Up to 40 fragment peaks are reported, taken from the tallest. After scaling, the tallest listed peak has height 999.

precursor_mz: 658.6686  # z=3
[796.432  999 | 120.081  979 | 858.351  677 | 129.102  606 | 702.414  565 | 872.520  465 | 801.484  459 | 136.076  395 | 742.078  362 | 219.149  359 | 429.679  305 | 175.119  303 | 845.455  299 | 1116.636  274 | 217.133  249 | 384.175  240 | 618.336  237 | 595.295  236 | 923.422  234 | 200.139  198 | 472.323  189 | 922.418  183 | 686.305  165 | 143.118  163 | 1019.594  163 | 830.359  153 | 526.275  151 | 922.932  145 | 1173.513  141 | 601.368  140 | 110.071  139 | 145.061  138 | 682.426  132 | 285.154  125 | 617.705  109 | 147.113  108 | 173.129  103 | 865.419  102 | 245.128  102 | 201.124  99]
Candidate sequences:
#1 RPSANC[Carbamidomethyl]D[Carbamidomethyl]PFAVTEALIR [0.90]
PTMs: carbamidomethylation on C6 and carbamidomethylation on D7
Error: +2.6 ppm
Matched intensity: 51%
Backbone bonds with an ion: 10 of 16
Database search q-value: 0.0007
Taxon: Bos taurus
Peak labels: 120.081 is Imm-F, 173.129 is internal VT-CO, 175.119 is y1, 201.124 is internal VT, 217.133 is internal PF-CO, 245.128 is internal PF, 429.679 is b7^2, 472.323 is y4, 526.275 is b5, 601.368 is y5, 686.305 is b6, 702.414 is y6, 801.484 is y7, 830.359 is a7, 858.351 is b7, 872.520 is y8, 1019.594 is y9, 1116.636 is y10, 1173.513 is b10

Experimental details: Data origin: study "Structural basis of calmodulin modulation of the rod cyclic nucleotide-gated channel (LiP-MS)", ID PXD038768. The sample derives from Bos taurus. Sample details: material: rod outer segment membranes. Cleavage enzyme: trypsin. The fragmentation method was HCD, and the measurements were made on Orbitrap Exploris 480.